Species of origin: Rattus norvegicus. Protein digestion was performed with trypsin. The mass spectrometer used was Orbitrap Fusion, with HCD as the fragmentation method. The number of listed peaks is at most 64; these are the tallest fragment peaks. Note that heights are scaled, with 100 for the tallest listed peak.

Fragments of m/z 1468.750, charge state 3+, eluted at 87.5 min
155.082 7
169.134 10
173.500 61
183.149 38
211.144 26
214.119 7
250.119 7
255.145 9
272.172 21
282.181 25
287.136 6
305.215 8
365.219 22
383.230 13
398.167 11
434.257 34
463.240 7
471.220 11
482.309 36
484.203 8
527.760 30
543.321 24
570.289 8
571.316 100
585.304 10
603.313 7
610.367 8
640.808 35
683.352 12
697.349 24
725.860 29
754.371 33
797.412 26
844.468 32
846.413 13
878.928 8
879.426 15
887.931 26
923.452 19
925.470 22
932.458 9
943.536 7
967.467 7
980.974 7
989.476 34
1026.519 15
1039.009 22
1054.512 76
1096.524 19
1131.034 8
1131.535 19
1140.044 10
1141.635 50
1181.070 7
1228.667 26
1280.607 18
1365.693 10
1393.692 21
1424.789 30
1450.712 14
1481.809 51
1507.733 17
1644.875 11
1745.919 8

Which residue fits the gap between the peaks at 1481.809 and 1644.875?
The separation is 163.066, consistent with tyrosine (Y) at residue mass 163.063.

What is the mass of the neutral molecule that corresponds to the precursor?
Mass (neutral) 4403.228 Da, computed as (m/z − 1.00728) × 3.

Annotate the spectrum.
272.172 y2 +PR, 482.309 y4 +PL, 610.367 y5 +Q, 844.468 y7 +SF, 943.536 y8 +V, 1141.635 y10 +PT, 1228.667 y11 +S, 1424.789 y13 +PV, 1481.809 y14 +G, 1644.875 y15 +Y, 1745.919 y16 +T, 434.257 b1 +[TMTpro]-E, 571.316 b2 +H, 797.412 b4 +PE, 925.470 b5 +Q, 463.240 b5²⁺, 1054.512 b6 +E, 527.760 b6²⁺, 1280.607 b8 +PE, 640.808 b8²⁺, 1393.692 b9 +L, 697.349 b9²⁺, 1450.712 b10 +G, 725.860 b10²⁺, 1507.733 b11 +G, 754.371 b11²⁺, 846.413 b13²⁺ +PS, 932.458 b15²⁺ +TA, 989.476 b16²⁺ +N, 1039.009 b17²⁺ +V, 1096.524 b18²⁺ +D, 1140.044 b19²⁺ +S, 255.145 y2-NH3, 887.931 b14-H2O²⁺, 923.452 b15-H2O²⁺, 1131.034 b19-H2O²⁺, 1131.535 b19-NH3²⁺, 1181.070 b20-NH3²⁺, 543.321 a2, 1026.519 a6, 1365.693 a9, 155.082 int(GP), 183.149 int(PI-CO), 211.144 int(PI), 214.119 int(NV), 282.181 int(PIA), 287.136 int(TAN), 383.230 int(PIAT), 471.220 int(PSTAN), 484.203 int(PEQE), 570.289 int(PSTANV), 603.313 int(PIATYG), 305.215 whole tag

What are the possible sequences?
[TMTpro]-EHPEQEPELGGPSTANVDSVPIATYGPVSPTVSFQPLPR
Probability correct: 99%

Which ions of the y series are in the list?
y2, y4, y5, y7, y8, y10, y11, y13, y14, y15 and y16.

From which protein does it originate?
Mitochondrial antiviral-signaling protein (Mavs, Q66HG9), residues 192 to 230.

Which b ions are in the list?
b1, b2, b4, b5, b6, b8, b9, b10, b11, b13, b15, b16, b17, b18 and b19.

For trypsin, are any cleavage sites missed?
Missed cleavages: none.